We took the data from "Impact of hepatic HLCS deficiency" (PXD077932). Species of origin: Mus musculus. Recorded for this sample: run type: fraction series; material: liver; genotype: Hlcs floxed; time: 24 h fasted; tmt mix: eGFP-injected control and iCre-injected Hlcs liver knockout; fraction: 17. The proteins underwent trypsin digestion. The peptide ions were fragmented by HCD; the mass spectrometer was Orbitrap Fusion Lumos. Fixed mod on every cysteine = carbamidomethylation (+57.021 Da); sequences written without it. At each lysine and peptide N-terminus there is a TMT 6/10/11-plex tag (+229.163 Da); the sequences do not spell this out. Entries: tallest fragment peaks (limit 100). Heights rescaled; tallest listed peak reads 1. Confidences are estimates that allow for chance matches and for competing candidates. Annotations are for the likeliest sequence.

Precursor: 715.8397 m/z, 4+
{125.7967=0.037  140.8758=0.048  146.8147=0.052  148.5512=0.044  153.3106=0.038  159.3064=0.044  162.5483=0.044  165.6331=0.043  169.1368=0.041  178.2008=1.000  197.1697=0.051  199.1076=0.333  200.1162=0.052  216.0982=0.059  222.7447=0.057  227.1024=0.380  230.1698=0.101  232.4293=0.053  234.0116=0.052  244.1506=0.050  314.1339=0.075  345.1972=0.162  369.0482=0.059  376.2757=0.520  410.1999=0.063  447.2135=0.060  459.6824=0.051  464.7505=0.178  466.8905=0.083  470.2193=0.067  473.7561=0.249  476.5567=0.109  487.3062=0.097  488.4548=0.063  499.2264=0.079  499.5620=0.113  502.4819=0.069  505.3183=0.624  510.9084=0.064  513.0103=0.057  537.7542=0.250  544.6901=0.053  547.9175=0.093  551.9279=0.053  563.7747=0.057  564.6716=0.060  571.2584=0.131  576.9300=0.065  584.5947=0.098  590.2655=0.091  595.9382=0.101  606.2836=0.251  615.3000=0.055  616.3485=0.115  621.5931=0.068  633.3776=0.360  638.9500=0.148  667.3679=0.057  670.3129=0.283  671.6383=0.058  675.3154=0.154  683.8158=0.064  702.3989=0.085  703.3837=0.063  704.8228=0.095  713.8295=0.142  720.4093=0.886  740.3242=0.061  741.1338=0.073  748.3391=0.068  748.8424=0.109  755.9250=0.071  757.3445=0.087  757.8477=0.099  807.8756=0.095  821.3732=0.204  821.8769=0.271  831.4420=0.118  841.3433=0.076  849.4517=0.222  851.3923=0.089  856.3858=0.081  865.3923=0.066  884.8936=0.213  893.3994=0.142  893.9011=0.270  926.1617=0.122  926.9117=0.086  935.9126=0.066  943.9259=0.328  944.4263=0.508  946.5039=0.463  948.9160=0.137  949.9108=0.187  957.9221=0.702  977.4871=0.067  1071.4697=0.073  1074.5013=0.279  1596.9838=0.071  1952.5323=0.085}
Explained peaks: 376.28: y(1); 505.32: y(2); 633.38: y(3); 720.41: y(4); 849.45: y(5); 946.50: y(6); 473.76: y(6) 2+; 345.20: b(1); 675.32: b(4); 1074.50: b(7); 537.75: b(7) 2+; 606.28: b(8) 2+; 670.31: b(9) 2+; 447.21: b(9) 3+; 713.83: b(10) 2+; 757.34: b(11) 2+; 821.37: b(12) 2+; 547.92: b(12) 3+; 576.93: b(13) 3+; 893.40: b(14) 2+; 595.94: b(14) 3+; 957.92: b(15) 2+; 638.95: b(15) 3+; 487.31: y(2)-H2O; 616.35: y(3)-NH3; 702.40: y(4)-H2O; 703.38: y(4)-NH3; 831.44: y(5)-H2O; 464.75: y(6)-H2O 2+; 704.82: b(10)-H2O 2+; 748.34: b(11)-H2O 2+; 884.89: b(14)-NH3 2+; 948.92: b(15)-H2O 2+; 199.11: int(EP-CO); 216.10: int(QS); 227.10: int(EP); 314.13: int(PES); 230.17: tag ion; 748.84: b(11)-H2O 2+ 13C; 757.85: b(11) 2+ 13C; 821.88: b(12) 2+ 13C; 893.90: b(14) 2+ 13C
ID: DQSDRQDHQSSQSGEPESQEK (0.99)
Formula: C108[13C]8H184N34[15N]2O48 | Monoisotopic mass: 2859.3273 Da | Error: +0.8 ppm | Protein match: Pre-mRNA-splicing factor 38B (Prpf38b, Q80SY5) | Protein positions: 513-533 | Species: Mus musculus | Precursor neutral mass: 2859.330 Da